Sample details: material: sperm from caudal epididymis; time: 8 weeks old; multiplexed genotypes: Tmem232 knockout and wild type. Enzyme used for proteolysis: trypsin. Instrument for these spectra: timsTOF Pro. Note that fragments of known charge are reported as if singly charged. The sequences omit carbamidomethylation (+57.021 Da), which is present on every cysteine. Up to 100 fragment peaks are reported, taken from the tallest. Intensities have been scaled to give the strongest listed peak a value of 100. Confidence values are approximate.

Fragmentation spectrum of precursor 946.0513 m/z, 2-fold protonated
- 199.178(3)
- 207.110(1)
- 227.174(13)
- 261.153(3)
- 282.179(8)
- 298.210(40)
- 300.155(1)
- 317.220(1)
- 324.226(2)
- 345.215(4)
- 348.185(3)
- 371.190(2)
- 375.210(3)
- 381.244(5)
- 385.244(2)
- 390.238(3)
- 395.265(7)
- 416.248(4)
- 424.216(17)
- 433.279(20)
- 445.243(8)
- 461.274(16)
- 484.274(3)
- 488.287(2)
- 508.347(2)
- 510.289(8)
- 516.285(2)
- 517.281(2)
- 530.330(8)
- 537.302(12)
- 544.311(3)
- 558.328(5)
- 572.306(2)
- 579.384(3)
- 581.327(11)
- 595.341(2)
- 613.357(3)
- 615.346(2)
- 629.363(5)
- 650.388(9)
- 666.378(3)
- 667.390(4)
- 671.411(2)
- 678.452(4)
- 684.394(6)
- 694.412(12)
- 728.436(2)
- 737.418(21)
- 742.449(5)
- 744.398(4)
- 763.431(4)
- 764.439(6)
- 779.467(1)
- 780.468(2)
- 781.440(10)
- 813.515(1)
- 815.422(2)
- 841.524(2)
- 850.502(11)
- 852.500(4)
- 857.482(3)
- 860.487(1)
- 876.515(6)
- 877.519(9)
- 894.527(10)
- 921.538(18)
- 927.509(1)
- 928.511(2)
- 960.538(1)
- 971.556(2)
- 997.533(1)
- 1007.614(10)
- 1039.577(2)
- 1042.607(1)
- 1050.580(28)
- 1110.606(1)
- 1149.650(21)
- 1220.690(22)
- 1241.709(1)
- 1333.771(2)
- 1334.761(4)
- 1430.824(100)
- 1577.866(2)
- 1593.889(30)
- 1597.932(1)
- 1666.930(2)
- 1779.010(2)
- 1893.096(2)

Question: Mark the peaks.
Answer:
y(2) +NK	261.153
y(3) +Y	424.216
y(4) +I	537.302
y(5) +L	650.388
y(6) +S	737.418
y(7) +L	850.502
y(8) +A	921.538
y(9) +E	1050.580
y(10) +V	1149.650
y(11) +A	1220.690
y(12) +I	1333.771
y(12)++	667.390
y(13) +P	1430.824
y(14) +Y	1593.889
b(2) +LI	227.174
b(3) +A	298.210
b(4) +Y	461.274
b(5) +P	558.328
b(6) +I	671.411
b(7) +A	742.449
b(8) +V	841.524
b(12)	1241.709
y(9)-NH3++	517.281
a(2)	199.178
a(4)	433.279
a(5)	530.330
internal PIA	282.179
internal AVE	300.155
internal AVEA	371.190
internal ALSL	385.244
internal LIY	390.238
internal IAYP	445.243
internal PIAVE	510.289
internal PIAVEA	581.327

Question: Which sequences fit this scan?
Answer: LIAYPIAVEALSLIYNK (0.99)

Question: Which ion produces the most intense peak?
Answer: For m/z 1430.824, the assignment is y(13): the last 13 residues (PIAVEALSLIYNK), charge 1+.

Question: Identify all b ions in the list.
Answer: b2, b3, b4, b5, b6, b7, b8 and b12.